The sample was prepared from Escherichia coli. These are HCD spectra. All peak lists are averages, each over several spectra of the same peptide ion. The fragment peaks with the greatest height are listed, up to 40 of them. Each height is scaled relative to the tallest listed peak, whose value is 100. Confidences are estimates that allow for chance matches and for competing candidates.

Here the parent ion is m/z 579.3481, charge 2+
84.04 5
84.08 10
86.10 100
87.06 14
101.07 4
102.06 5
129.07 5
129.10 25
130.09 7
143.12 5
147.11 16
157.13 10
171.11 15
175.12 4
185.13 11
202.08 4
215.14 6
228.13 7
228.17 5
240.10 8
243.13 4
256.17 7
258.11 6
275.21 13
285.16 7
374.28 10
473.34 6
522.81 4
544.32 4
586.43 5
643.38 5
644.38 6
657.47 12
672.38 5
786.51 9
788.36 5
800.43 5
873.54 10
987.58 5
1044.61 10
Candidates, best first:
- LGNSEALVVKK - 99%
Modified residues: none
Calculated monoisotopic mass: 1156.6816 Da
Explained intensity: 80%
Species: Escherichia coli
Labelled peaks: 84.04 is imm(E-H2O), 84.08 is imm(K-NH3), 86.10 is imm(L/I), 87.06 is imm(N), 102.06 is imm(E), 129.10 is y1-H2O, 130.09 is y1-NH3, 143.12 is a2, 147.11 is y1, 157.13 is internal AL-CO, 171.11 is b2, 185.13 is internal AL, 202.08 is internal NS, 228.17 is internal VK, 275.21 is y2, 285.16 is b3, 374.28 is y3, 473.34 is y4, 522.81 is y10++, 586.43 is y5, 657.47 is y6, 786.51 is y7, 873.54 is y8, 987.58 is y9, 1044.61 is y10